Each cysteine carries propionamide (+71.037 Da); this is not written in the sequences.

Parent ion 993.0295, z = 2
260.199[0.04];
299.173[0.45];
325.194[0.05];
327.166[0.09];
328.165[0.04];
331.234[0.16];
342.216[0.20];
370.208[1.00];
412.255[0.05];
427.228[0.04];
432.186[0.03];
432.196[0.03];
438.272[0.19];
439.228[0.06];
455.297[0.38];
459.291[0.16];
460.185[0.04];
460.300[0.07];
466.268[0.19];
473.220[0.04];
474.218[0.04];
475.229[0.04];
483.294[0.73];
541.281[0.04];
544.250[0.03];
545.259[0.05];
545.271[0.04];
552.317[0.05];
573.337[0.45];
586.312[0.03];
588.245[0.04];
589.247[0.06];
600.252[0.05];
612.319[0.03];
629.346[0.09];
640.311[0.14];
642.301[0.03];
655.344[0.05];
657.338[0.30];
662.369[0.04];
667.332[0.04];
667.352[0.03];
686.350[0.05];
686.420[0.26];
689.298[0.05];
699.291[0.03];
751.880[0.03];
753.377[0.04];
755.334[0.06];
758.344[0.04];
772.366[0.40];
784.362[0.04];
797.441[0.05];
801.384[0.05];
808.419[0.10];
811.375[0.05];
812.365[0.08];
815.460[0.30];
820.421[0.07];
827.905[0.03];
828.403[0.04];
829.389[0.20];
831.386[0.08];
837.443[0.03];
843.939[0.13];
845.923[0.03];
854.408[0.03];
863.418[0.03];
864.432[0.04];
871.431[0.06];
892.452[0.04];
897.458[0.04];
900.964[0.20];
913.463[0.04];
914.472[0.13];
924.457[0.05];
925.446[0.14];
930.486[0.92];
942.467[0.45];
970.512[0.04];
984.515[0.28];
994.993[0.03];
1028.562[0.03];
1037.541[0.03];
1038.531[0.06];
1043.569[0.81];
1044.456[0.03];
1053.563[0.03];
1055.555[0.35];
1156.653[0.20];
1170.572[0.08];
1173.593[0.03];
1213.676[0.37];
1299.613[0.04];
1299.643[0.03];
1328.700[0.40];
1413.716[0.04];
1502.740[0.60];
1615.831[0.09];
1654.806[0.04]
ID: ALNALCDGLIDELNQALK
Chance of being right: 99%
Next best: nothing close
Theoretical neutral mass: 1984.0299 Da; Backbone bonds with an ion: 15 of 17; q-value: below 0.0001; From protein: Enoyl-CoA hydratase, mitochondrial (ECHS1, P30084); Location: 57-74; Observed mass: 1984.044 Da; Order not fixed by the main ion series: A1-L2, L17-K18
Peaks accounted for: y2 at 260.199 | y3 at 331.234 | y4 at 459.291 | y5 at 573.337 | y6 at 686.420 | y7 at 815.460 | y8 at 930.486 | y9 at 1043.569 | y10 at 1156.653 | y11 at 1213.676 | y12 at 1328.700 | y13 at 1502.740 | y13++ at 751.880 | y14 at 1615.831 | y14++ at 808.419 | y15++ at 843.939 | y16++ at 900.964 | b3 at 299.173 | b4 at 370.208 | b5 at 483.294 | b6 at 657.338 | b7 at 772.366 | b8 at 829.389 | b9 at 942.467 | b10 at 1055.555 | b11 at 1170.572 | b12 at 1299.613 | b15 at 1654.806 | y7-H2O at 797.441 | y8-NH3 at 913.463 | y16-NH3++ at 892.452 | b5-NH3 at 466.268 | b6-NH3 at 640.311 | b7-NH3 at 755.334 | b8-H2O at 811.375 | b8-NH3 at 812.365 | b9-H2O at 924.457 | b9-NH3 at 925.446 | b10-H2O at 1037.541 | b10-NH3 at 1038.531 | a4 at 342.216 | a5 at 455.297 | a6 at 629.346 | a9 at 914.472 | parent-NH3++ at 984.515 | internal-LNAL at 412.255 | internal-LNQA at 427.228 | internal-LCDG at 460.185 | internal-NALC at 473.220

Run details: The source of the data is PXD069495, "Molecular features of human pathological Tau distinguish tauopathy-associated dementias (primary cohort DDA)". Source organism: Homo sapiens. Cortex homogenised, sarkosyl-insoluble fraction isolated by ultracentrifugation, FASP trypsin digestion with acrylamide alkylation, C18 desalting; nanoElute C18 90 min gradient on timsTOF Pro in DDA-PASEF mode. Experimental condition: material: cerebral cortex; clinical group: chronic traumatic encephalopathy; extract: sarkosyl-insoluble fraction. Proteolytic enzyme: trypsin. Instrument | timsTOF Pro.